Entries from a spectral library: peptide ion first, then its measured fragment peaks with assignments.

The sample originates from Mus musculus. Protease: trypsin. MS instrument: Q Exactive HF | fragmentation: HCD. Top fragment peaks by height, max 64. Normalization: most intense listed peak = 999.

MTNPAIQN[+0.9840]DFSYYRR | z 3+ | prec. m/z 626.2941
<peaks>
mass 101.071; y 279; annotation imm(Q)
mass 102.055; y 102
mass 104.053; y 487; annotation imm(M)
mass 110.072; y 140
mass 120.081; y 309; annotation imm(F)
mass 129.102; y 260
mass 130.086; y 133
mass 136.076; y 153; annotation imm(Y)
mass 141.102; y 156; annotation PA-CO internal
mass 147.113; y 317
mass 160.079; y 376
mass 169.097; y 647; annotation PA internal
mass 175.119; y 212; annotation y1
mass 187.144; y 765
mass 205.101; y 295; annotation a2
mass 212.102; y 118; annotation NP internal
mass 215.085; y 217; annotation b2-H2O
mass 215.139; y 312
mass 216.098; y 90; annotation TN internal
mass 216.289; y 315
mass 216.315; y 212
mass 233.095; y 157; annotation b2
mass 243.134; y 112
mass 282.181; y 89; annotation PAI internal
mass 283.140; y 104; annotation NPA internal
mass 301.334; y 157
mass 329.127; y 114; annotation b3-H2O
mass 341.145; y 94
mass 446.228; y 346; annotation y6 2+
mass 503.740; y 570; annotation y7 2+
mass 510.915; y 260; annotation y12 3+
mass 520.253; y 95
mass 525.261; y 158
mass 530.268; y 117
mass 537.583; y 94
mass 561.255; y 359; annotation y8 2+
mass 604.289; y 98
mass 611.290; y 92; annotation b6-NH3
mass 616.771; y 143; annotation y9-NH3 2+
mass 617.265; y 111
mass 618.304; y 93
mass 619.323; y 149
mass 640.300; y 88
mass 675.810; y 235
mass 681.823; y 329; annotation y10 2+
mass 717.346; y 350; annotation y11 2+
mass 732.348; y 249
mass 739.890; y 190
mass 757.360; y 133; annotation y12-NH3 2+
mass 765.870; y 999; annotation y12 2+
mass 787.867; y 119
mass 796.874; y 682
mass 819.435; y 95
mass 820.442; y 163
mass 822.889; y 267; annotation y13 2+
mass 833.379; y 89
mass 873.410; y 172; annotation y14 2+
mass 878.903; y 93
mass 891.445; y 139; annotation y6
mass 949.483; y 157
mass 951.526; y 111
mass 952.545; y 130
mass 1006.470; y 192; annotation y7
mass 1105.486; y 93
</peaks>
Est. probability: 0.99

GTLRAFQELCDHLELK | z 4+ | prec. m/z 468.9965
<peaks>
mass 101.071; y 93; annotation imm(Q)
mass 110.071; y 251; annotation imm(H)
mass 113.071; y 67
mass 118.432; y 55
mass 120.081; y 331; annotation imm(F)
mass 122.851; y 58
mass 129.102; y 313; annotation y1-H2O
mass 130.086; y 211; annotation y1-NH3
mass 131.081; y 183; annotation a2
mass 136.076; y 75
mass 147.113; y 241; annotation y1
mass 159.076; y 112; annotation b2
mass 209.450; y 58
mass 215.139; y 112
mass 216.782; y 999
mass 216.808; y 154
mass 251.151; y 82
mass 254.150; y 87; annotation b3-H2O
mass 260.196; y 187; annotation y2
mass 300.687; y 71
mass 301.303; y 152
mass 301.345; y 215
mass 309.688; y 135
mass 320.196; y 61; annotation y5 2+
mass 358.253; y 89
mass 371.230; y 69; annotation y3-H2O
mass 378.169; y 56
mass 398.753; y 68
mass 429.211; y 92; annotation y7 2+
mass 485.750; y 126; annotation y8 2+
mass 502.321; y 111; annotation y4
mass 541.768; y 104; annotation y9-NH3 2+
mass 593.292; y 66
mass 598.222; y 112
mass 639.370; y 72
mass 640.389; y 70
mass 646.366; y 101; annotation b6
mass 695.803; y 72
mass 711.309; y 115
mass 720.852; y 71
mass 728.360; y 91
mass 745.403; y 145
mass 857.412; y 145; annotation y7
mass 872.934; y 81
mass 1054.302; y 65
</peaks>
Est. probability: 0.99

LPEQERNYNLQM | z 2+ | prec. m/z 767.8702
<peaks>
mass 101.071; y 322; annotation imm(Q)
mass 102.055; y 82; annotation imm(E)
mass 129.102; y 142
mass 130.086; y 97
mass 136.076; y 126; annotation imm(Y)
mass 147.113; y 162
mass 150.059; y 168; annotation y1
mass 183.149; y 196; annotation a2
mass 187.108; y 125
mass 199.108; y 96; annotation PE-CO internal
mass 211.144; y 184; annotation b2
mass 216.268; y 637
mass 227.102; y 201; annotation PE internal
mass 242.149; y 263; annotation LQ internal
mass 260.106; y 635; annotation y2-H2O
mass 261.089; y 496; annotation y2-NH3
mass 278.116; y 349; annotation y2
mass 301.345; y 104
mass 312.228; y 120
mass 355.161; y 130; annotation PEQ internal
mass 441.198; y 110
mass 501.755; y 93
mass 507.719; y 140
mass 516.230; y 532
mass 537.338; y 87
mass 550.263; y 106
mass 558.774; y 256
mass 564.261; y 182; annotation b9-NH3 2+
mass 572.771; y 999; annotation b9 2+
mass 581.286; y 189
mass 606.803; y 82
mass 615.320; y 254
mass 628.295; y 160
mass 629.313; y 291; annotation b10 2+
mass 636.798; y 145
mass 637.298; y 165
mass 637.826; y 164
mass 685.808; y 82
mass 693.341; y 129; annotation b11 2+
mass 693.838; y 160; annotation b11 2+ isotope
mass 694.315; y 88
mass 702.817; y 100; annotation y11-NH3 2+
mass 711.329; y 92; annotation y11 2+
mass 714.895; y 120
mass 753.389; y 85; annotation b6
mass 753.894; y 123
mass 759.365; y 99; annotation prec-NH3 2+
mass 867.432; y 114; annotation b7
mass 874.389; y 85
mass 874.895; y 99
mass 917.414; y 83
mass 918.432; y 95
mass 938.463; y 110; annotation y7
mass 1002.496; y 143; annotation a8
mass 1030.496; y 198; annotation b8
mass 1031.458; y 254
mass 1047.493; y 103
mass 1116.549; y 107; annotation a9
mass 1127.505; y 104; annotation b9-NH3
mass 1144.539; y 655; annotation b9
mass 1195.547; y 152; annotation y9
mass 1229.625; y 457; annotation a10
mass 1257.627; y 420; annotation b10
mass 1324.589; y 195; annotation y10
</peaks>
Est. probability: 0.99

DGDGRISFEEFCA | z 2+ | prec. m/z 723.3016
<peaks>
mass 101.071; y 83
mass 102.056; y 144; annotation imm(E)
mass 110.072; y 161
mass 120.081; y 999; annotation imm(F)
mass 129.103; y 184
mass 130.065; y 39
mass 130.087; y 130
mass 136.076; y 161
mass 143.119; y 41
mass 147.113; y 215
mass 159.092; y 76
mass 171.113; y 37
mass 173.129; y 68
mass 176.039; y 58
mass 193.064; y 179; annotation y2
mass 199.181; y 65
mass 201.124; y 96
mass 215.139; y 54
mass 216.098; y 66
mass 218.151; y 40
mass 223.090; y 64
mass 226.118; y 136
mass 244.165; y 75
mass 249.123; y 65
mass 251.085; y 124
mass 258.146; y 41
mass 259.092; y 38
mass 260.198; y 43
mass 261.061; y 57
mass 261.161; y 44
mass 277.118; y 42
mass 301.299; y 88
mass 301.342; y 205
mass 311.136; y 60
mass 362.116; y 60
mass 373.188; y 43
mass 489.223; y 42; annotation b9 2+
mass 552.229; y 41
mass 553.745; y 52; annotation b10 2+
mass 586.293; y 51; annotation a6
mass 614.294; y 44; annotation b6
mass 651.306; y 67
mass 663.345; y 38
mass 664.359; y 45
mass 690.354; y 41
mass 701.322; y 54; annotation b7
mass 702.993; y 56
mass 779.403; y 56
mass 794.388; y 46
mass 811.404; y 97
mass 819.405; y 59
mass 820.395; y 42; annotation a8
mass 848.390; y 76; annotation b8
mass 862.404; y 48
mass 908.475; y 39
mass 949.444; y 56
mass 977.431; y 211; annotation b9
mass 991.453; y 50
mass 1078.481; y 115; annotation a10
mass 1106.475; y 564; annotation b10
mass 1184.632; y 51
mass 1225.542; y 54; annotation a11
mass 1249.628; y 55
mass 1253.537; y 75; annotation b11
</peaks>
Est. probability: 0.99

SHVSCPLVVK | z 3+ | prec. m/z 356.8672
<peaks>
mass 101.060; y 56
mass 103.021; y 23
mass 110.071; y 68; annotation imm(H)
mass 120.081; y 75
mass 129.102; y 201; annotation y1-H2O
mass 130.086; y 220; annotation y1-NH3
mass 133.086; y 999
mass 134.993; y 26
mass 145.086; y 61
mass 147.113; y 350; annotation y1
mass 151.097; y 43
mass 156.077; y 19
mass 171.149; y 92
mass 175.120; y 21
mass 183.149; y 86
mass 185.165; y 31
mass 189.112; y 108
mass 199.145; y 21
mass 200.140; y 22
mass 205.034; y 40
mass 211.108; y 28
mass 211.145; y 49
mass 213.159; y 35
mass 215.140; y 22
mass 225.098; y 181; annotation b2
mass 226.081; y 18
mass 228.134; y 88
mass 228.171; y 19; annotation y2-H2O
mass 244.093; y 41
mass 246.181; y 142; annotation y2
mass 251.149; y 59
mass 270.187; y 60
mass 274.188; y 19
mass 278.197; y 74; annotation y5 2+
mass 287.006; y 17
mass 292.136; y 122
mass 297.128; y 19; annotation b6-H2O 2+
mass 301.328; y 70
mass 306.135; y 34; annotation b6 2+
mass 310.212; y 37; annotation PLV internal
mass 324.167; y 136; annotation b3
mass 340.150; y 29
mass 345.249; y 130; annotation y3
mass 348.233; y 26
mass 348.727; y 31
mass 359.028; y 26
mass 393.186; y 46; annotation b4-H2O
mass 411.200; y 42; annotation b4
mass 412.197; y 28
mass 421.257; y 23
mass 442.270; y 44
mass 458.336; y 44; annotation y4
mass 468.294; y 30
mass 486.216; y 22; annotation a5
mass 496.197; y 157; annotation b5-H2O
mass 503.327; y 49
mass 514.207; y 135; annotation b5
mass 539.369; y 56
mass 555.386; y 28; annotation y5
mass 567.364; y 62
mass 585.377; y 20
mass 598.398; y 22
mass 616.413; y 80
mass 883.532; y 26
</peaks>
Est. probability: 0.99